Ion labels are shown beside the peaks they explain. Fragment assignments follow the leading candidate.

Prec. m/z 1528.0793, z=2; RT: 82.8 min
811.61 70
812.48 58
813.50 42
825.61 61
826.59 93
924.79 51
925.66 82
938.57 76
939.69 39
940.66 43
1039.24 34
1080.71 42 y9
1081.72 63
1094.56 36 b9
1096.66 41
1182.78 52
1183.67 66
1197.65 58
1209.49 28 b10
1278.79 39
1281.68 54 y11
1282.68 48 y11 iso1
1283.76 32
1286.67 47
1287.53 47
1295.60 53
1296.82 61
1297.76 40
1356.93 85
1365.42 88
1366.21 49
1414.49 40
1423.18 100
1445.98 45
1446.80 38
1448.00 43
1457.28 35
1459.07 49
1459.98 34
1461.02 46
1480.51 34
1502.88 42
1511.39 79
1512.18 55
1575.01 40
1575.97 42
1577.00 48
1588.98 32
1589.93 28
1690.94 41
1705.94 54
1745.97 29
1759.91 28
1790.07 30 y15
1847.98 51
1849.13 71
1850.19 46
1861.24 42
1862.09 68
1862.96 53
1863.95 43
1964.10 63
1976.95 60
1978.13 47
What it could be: {"VNDGVC(+57.02)DC(+57.02)C(+71.04)DGTDEYNSGVIC(+57.02)ENTC(+57.02)K": "doubtful"}

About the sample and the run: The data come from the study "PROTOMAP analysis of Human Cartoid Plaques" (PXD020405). Sample source (organism): Homo sapiens. Recorded for this sample: material: carotid atherosclerotic plaque tissue; clinical group: carotid atherosclerosis; method: SDS-PAGE in-gel tryptic digest, label-free LC-MS/MS; fraction: gel band 6. Enzymatic digestion was performed using trypsin. Fragment ions were generated by CID. Low-resolution MS/MS; allow 0.5 m/z on fragment masses.